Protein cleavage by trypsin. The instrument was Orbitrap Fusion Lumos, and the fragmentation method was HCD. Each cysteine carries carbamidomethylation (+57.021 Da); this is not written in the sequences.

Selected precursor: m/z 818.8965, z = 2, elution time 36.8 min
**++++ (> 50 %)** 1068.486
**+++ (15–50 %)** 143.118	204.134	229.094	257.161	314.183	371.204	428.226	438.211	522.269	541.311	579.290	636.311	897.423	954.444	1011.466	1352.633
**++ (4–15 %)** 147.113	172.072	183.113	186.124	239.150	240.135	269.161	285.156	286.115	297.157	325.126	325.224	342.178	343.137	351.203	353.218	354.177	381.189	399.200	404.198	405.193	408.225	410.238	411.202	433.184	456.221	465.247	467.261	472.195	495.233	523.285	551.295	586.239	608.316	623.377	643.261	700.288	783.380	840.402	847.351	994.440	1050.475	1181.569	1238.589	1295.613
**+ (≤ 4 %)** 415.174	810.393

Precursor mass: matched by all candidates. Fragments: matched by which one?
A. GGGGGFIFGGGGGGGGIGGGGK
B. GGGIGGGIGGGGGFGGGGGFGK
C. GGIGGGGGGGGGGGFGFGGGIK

Which one? B, GGGIGGGIGGGGGFGGGGGFGK.

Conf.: 99%
Interpreted peaks: {"147.113": "y1", "172.072": "b3", "186.124": "y2-H2O", "204.134": "y2", "229.094": "int(GGGG)", "257.161": "a4", "285.156": "b4", "314.183": "a5", "342.178": "b5", "351.203": "y3", "371.204": "a6", "381.189": "b6-H2O", "399.200": "b6", "408.225": "y4", "428.226": "a7", "438.211": "b7-H2O", "456.221": "b7", "465.247": "y5", "522.269": "y6", "551.295": "b8-H2O", "579.290": "y7", "608.316": "b9-H2O", "636.311": "y8", "783.380": "y9", "840.402": "y10", "897.423": "y11", "954.444": "y12", "994.440": "y13-NH3", "1011.466": "y13", "1068.486": "y14", "1181.569": "y15", "1238.589": "y16", "1295.613": "y17", "1352.633": "y18"}